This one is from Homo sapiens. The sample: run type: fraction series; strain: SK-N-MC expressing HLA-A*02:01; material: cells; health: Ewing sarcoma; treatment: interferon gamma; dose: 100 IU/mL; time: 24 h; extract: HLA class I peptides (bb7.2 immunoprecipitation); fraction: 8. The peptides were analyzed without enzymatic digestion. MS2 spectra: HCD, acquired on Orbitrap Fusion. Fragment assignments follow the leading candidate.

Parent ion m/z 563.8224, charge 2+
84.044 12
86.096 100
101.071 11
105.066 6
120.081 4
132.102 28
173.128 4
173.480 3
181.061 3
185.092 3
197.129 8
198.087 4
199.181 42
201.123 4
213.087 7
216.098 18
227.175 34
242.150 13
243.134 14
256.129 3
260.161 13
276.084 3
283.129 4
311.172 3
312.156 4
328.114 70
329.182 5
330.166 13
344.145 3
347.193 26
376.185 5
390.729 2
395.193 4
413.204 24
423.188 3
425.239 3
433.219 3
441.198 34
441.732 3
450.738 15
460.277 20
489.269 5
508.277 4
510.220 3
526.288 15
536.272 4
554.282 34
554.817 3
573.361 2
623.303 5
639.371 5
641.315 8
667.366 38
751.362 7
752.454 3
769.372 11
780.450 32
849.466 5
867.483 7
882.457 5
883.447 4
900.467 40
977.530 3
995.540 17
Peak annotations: 132.10: y(1) | 260.16: y(2) | 347.19: y(3) | 460.28: y(4) | 573.36: y(5) | 900.47: y(8) | 227.18: b(2) | 554.28: b(5) | 667.37: b(6) | 780.45: b(7) | 867.48: b(8) | 995.54: b(9) | 242.15: y(2)-H2O | 243.13: y(2)-NH3 | 329.18: y(3)-H2O | 330.17: y(3)-NH3 | 882.46: y(8)-H2O | 883.45: y(8)-NH3 | 536.27: b(5)-H2O | 849.47: b(8)-H2O | 977.53: b(9)-H2O | 199.18: a(2) | 526.29: a(5) | 639.37: a(6) | 752.45: a(7) | 554.82: precursor-H2O 2+ | 173.13: int LS-CO | 185.09: int PD-CO | 198.09: int SQ-H2O | 201.12: int LS | 213.09: int PD | 216.10: int SQ | 328.11: int PDD | 344.15: int DDI | 441.20: int LPDD | 641.32: int PDDILS | 84.04: imm(Q-NH3) | 86.10: imm(L/I) | 101.07: imm(Q)
Top candidate: LLPDDILSQI
Conf.: 0.99
Close rivals: nothing close
Calculated monoisotopic mass: 1125.6281 Da
Error: +1.9 ppm
Matched intensity: 83%
From protein: Nesprin-2 (SYNE2, Q8WXH0)
Location: 2756-2765
Residues whose order the peaks leave open: P3-D5